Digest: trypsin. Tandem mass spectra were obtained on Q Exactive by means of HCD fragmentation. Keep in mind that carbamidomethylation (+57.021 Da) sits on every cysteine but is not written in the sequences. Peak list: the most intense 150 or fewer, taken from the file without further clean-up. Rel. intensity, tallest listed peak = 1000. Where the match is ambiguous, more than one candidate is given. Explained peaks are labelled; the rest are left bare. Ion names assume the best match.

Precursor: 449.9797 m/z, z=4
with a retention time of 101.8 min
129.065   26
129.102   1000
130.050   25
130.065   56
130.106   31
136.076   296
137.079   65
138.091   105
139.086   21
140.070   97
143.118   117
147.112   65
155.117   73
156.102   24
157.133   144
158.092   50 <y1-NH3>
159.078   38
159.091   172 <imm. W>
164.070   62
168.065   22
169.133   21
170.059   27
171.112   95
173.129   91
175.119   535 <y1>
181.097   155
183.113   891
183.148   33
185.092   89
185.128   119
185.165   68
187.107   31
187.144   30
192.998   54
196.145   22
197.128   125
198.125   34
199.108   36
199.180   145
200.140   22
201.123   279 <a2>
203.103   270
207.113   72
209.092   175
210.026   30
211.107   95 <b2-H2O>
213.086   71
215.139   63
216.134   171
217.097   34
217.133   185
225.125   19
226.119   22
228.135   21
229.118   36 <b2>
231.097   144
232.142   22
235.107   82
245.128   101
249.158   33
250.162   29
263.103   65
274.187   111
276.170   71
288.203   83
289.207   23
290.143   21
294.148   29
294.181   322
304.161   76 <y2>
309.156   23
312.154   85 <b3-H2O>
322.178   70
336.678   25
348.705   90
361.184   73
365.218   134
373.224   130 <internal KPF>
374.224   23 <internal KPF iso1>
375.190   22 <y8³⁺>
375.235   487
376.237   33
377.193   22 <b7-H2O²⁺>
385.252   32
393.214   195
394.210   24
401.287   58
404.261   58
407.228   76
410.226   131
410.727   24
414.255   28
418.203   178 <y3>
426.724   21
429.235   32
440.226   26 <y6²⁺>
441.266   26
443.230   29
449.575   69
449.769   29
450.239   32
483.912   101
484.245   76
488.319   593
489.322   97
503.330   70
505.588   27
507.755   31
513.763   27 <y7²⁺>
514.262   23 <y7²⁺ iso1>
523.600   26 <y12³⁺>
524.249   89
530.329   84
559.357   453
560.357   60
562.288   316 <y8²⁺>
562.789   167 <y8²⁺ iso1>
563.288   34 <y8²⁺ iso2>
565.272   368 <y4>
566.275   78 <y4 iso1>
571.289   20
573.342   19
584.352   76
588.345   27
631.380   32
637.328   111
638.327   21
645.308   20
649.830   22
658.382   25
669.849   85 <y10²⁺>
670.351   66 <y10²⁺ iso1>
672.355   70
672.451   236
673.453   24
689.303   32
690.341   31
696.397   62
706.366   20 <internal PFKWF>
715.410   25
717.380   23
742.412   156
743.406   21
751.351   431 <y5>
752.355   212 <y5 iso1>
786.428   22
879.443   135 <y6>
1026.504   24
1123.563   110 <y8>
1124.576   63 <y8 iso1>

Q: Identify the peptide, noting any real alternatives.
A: {"EVTESKPFKWFNER": "99%"}

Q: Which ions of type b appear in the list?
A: b2.